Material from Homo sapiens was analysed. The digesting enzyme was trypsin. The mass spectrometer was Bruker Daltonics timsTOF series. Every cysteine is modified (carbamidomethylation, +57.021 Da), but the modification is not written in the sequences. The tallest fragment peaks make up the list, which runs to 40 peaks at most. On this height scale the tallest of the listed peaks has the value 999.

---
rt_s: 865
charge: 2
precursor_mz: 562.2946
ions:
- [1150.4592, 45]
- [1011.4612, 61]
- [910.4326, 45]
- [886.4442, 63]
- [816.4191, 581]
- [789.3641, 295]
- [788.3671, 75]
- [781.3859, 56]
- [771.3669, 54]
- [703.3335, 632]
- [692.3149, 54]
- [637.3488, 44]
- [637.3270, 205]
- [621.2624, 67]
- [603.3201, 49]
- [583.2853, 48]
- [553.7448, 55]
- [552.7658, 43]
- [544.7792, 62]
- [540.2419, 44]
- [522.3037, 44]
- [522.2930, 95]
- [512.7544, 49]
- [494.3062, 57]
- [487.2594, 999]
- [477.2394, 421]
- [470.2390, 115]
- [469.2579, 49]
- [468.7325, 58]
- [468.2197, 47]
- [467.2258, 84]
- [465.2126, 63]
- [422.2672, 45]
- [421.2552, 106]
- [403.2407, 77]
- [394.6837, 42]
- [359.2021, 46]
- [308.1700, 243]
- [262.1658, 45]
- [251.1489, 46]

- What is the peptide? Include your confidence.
  GLHLTDPSQR
How sure: very strong
Not ruled out: none found

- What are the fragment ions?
  int. LH 251.1489, b3 308.1700, b4-H2O 403.2407, b4 421.2552, int. HLTD 467.2258, y8-NH3^2+ 468.7325, y4-NH3 470.2390, y8^2+ 477.2394, y4 487.2594, a5 494.3062, b5 522.3037, b6 637.3270, y6 703.3335, y7 816.4191

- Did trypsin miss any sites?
  Zero.